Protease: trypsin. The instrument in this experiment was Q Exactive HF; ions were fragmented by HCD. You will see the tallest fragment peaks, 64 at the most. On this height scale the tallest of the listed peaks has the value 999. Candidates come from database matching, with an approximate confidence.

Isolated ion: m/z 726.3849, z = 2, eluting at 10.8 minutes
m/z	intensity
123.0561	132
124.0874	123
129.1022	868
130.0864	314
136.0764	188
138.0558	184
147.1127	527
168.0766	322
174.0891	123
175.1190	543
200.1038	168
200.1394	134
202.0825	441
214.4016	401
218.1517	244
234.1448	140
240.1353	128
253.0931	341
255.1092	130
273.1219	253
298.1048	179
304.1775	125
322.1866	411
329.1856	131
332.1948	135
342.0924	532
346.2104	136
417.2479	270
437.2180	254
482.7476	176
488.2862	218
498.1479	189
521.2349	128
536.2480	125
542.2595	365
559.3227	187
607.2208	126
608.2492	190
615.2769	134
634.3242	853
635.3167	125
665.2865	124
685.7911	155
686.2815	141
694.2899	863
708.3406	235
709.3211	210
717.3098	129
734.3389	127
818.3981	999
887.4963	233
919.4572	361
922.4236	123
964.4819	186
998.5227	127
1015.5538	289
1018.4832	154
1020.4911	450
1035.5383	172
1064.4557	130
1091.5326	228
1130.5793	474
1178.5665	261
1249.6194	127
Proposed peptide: ALHDQSLQAAAQAK
Estimated confidence: confident, 99%
Also possible: n/a
Modifications: none; Calculated monoisotopic mass: 1450.7528 Da; Error: +1.7 ppm; Intensity explained: 39%; Neutral mass: 1450.755 Da
What each peak is:
mz,ion
129.1022,y1-H2O+
130.0864,y1-NH3+
147.1127,y1+
200.1394,y2-H2O+
218.1517,y2+
304.1775,b3-H2O+
322.1866,b3+
329.1856,y3-NH3+
346.2104,y3+
417.2479,y4+
437.2180,b4+
482.7476,b9++
488.2862,y5+
559.3227,y6+
634.3242,y12++
887.4963,y9+
964.4819,b9+
998.5227,y10-NH3+
1015.5538,y10+
1018.4832,b10-NH3+
1035.5383,b10+
1130.5793,y11+
1249.6194,y12-H2O+